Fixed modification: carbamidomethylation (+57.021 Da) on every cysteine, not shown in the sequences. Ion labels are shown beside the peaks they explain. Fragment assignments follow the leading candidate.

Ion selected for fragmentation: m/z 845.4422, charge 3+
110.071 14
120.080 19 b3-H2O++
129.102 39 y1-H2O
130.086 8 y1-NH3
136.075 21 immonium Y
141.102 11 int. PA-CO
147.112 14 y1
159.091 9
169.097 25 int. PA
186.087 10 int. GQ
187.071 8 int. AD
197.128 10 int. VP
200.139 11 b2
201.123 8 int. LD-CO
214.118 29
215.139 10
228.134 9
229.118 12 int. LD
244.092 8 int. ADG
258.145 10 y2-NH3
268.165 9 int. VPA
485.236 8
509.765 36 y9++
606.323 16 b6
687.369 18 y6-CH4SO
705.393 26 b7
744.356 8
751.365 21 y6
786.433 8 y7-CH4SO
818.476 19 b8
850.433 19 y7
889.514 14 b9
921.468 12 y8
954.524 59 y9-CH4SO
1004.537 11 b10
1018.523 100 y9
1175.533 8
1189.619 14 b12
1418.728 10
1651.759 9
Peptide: AKGYSVVLADGQLDVPAVSM[+15.9949]LEQK 0.99
Mods: oxidation on M20 | Formula: C111H184N28O37S | Mass error: -2.0 ppm | Explained intensity: 84% | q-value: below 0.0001 | Neutral mass: 2533.305 Da

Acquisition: The analysed material came from Prevotella intermedia ATCC 25611 = DSM 20706. Anaerobic culture 24 h; membrane, vesicle and culture fluid fractions; partial TFMS deglycosylation; SDS-PAGE into 12 gel segments, in-gel trypsin digestion; nanoLC-MS/MS on Orbitrap Fusion Lumos with FAIMS (-25/-45 V), HCD and targeted CID. Sample conditions: strain: ATCC 25611; medium: brain-heart infusion and tryptic soy broth with hemin, vitamin K and cysteine; time: 24 h growth. Peptides were generated by digestion with trypsin. The instrument used was Orbitrap Fusion Lumos.